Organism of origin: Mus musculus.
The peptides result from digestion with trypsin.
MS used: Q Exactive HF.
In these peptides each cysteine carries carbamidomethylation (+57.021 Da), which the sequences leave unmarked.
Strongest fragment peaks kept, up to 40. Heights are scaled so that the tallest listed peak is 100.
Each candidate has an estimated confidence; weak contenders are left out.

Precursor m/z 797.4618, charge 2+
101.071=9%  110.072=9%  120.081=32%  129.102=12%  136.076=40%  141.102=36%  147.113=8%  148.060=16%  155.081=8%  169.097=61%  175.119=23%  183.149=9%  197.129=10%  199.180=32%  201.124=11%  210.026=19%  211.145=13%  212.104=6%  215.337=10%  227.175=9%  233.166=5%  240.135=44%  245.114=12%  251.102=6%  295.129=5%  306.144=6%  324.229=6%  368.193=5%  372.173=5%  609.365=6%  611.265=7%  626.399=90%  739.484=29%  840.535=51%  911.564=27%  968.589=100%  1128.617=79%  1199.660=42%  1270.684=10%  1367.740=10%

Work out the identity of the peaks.
141.102 → internal PA-CO
169.097 → internal PA
175.119 → y1
183.149 → internal IP-CO
199.180 → a2
211.145 → internal IP
227.175 → b2
240.135 → internal PAA
324.229 → b3
609.365 → y6-NH3
626.399 → y6
739.484 → y7
840.535 → y8
911.564 → y9
968.589 → y10
1128.617 → y11
1199.660 → y12
1270.684 → y13
1367.740 → y14

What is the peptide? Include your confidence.
1) LIPAACGATLPALGLR (secure)

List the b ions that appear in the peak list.
b2 and b3.

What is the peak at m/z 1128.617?
The signal at m/z 1128.617 is annotated y11: the last 11 residues (CGATLPALGLR), charge 1+.